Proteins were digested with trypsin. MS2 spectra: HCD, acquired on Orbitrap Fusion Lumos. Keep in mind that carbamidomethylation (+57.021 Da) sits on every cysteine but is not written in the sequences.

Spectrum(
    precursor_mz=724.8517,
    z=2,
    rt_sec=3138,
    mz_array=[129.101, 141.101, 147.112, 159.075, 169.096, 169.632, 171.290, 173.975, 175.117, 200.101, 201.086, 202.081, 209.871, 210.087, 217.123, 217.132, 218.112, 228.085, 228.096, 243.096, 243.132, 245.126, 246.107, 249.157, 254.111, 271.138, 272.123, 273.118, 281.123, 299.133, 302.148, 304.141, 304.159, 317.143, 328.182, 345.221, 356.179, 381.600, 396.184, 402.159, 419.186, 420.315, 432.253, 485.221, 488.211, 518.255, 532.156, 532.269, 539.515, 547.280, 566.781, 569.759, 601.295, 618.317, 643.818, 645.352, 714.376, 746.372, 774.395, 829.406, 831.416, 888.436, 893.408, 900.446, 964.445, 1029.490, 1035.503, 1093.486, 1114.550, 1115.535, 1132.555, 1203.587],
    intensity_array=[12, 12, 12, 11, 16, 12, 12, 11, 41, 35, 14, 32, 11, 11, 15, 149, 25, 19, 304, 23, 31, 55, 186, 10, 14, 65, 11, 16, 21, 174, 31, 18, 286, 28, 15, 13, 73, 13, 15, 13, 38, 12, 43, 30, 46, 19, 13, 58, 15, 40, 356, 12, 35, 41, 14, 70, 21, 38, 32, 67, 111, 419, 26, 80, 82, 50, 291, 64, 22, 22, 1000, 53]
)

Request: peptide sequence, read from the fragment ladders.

The precursor m/z of 724.8517 at charge 2+ translates to a neutral mass of 1447.689 Da.

y series, read from the C-terminus, beginning at water plus a proton (19.018):
y1 175.117: +156.099 = R
y2 304.159: +129.042 = E
y3 419.186: +115.027 = D
y4 532.269: +113.083 = L/I
y5 645.352: +113.083 = L/I
y6 774.395: +129.043 = E
y7 831.416: +57.021 = G
y8 888.436: +57.020 = G
y9 1035.503: +147.067 = F
y10 1132.555: +97.052 = P
y11 1203.587: +71.032 = A
Delta (MH+ - last y): 245.11 = a gap, left open

b-ion ladder, read starting at the N-terminus, from a single proton (1.007):
b ion 246.107: +245.100 = a gap that could be M + N
b ion 317.143: +71.036 = A

What the steps support is (245.100 Da)APFGGELLDER; they leave the rest open. Mass does not tell L from I, so L stands for either.

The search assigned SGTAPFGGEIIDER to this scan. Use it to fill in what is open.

The gap of 245.100 is SGT, calculated 245.101.
Calculated mass 1447.694 Da; observed 1447.689 Da.

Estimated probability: 99%
Peak assignments: 141.101 [int. AP-CO]; 159.075 [int. GT]; 169.096 [int. AP]; 175.117 [y1]; 217.132 [int. PF-CO]; 218.112 [a3]; 228.096 [b3-H2O]; 243.132 [int. EI]; 245.126 [int. PF]; 246.107 [b3]; 299.133 [b4-H2O]; 302.148 [int. PFG]; 304.159 [y2]; 317.143 [b4]; 396.184 [b5-H2O]; 402.159 [y3-NH3]; 419.186 [y3]; 488.211 [int. PFGGE]; 518.255 [y9²⁺]; 532.269 [y4]; 566.781 [y10²⁺]; 601.295 [int. PFGGEI]; 643.818 [y12-H2O²⁺]; 645.352 [y5]; 774.395 [y6]; 831.416 [y7]; 888.436 [y8]; 1035.503 [y9]; 1114.550 [y10-H2O]; 1115.535 [y10-NH3]; 1132.555 [y10]; 1203.587 [y11]